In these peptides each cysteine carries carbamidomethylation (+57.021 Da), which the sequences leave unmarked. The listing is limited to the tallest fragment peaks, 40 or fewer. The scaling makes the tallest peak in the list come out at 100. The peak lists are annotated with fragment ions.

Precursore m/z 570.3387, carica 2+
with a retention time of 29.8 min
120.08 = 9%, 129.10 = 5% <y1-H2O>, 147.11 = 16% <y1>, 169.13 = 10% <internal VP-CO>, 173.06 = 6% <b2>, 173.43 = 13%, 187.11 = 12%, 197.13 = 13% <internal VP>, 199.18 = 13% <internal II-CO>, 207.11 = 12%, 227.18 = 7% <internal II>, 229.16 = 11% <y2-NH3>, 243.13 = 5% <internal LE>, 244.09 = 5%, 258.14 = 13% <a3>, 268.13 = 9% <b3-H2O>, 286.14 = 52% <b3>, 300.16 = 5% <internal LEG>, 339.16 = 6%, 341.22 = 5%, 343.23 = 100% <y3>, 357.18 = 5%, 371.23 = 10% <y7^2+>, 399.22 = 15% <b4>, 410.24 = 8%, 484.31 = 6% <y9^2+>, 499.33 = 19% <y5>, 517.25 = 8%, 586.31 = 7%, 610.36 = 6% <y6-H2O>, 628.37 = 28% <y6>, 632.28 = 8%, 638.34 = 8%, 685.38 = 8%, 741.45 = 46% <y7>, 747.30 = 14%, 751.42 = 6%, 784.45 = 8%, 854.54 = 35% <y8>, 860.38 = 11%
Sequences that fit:
1) DGIILEGVPVK: almost certain, 99%
Chemical formula: C52H90N12O16; Precursor mass error: +2.7 ppm; Share of listed intensity explained: 74%; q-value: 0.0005; Observed mass: 1138.663 Da; Order not fixed by the main ion series: D1-G2, G7-V8, P9-V10

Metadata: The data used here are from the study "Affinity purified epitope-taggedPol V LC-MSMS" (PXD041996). Taxonomy: Arabidopsis thaliana. Conditions of this sample: strain: T87 cell line; material: cultured cells; genotype: stably expressing 3xFLAG-10xHis-NRPE1 and GFP; extract: anti-FLAG affinity purified Pol V complex; medium: JPL3 medium. Proteolytic enzyme: trypsin. Spectra were recorded on Q Exactive using HCD fragmentation.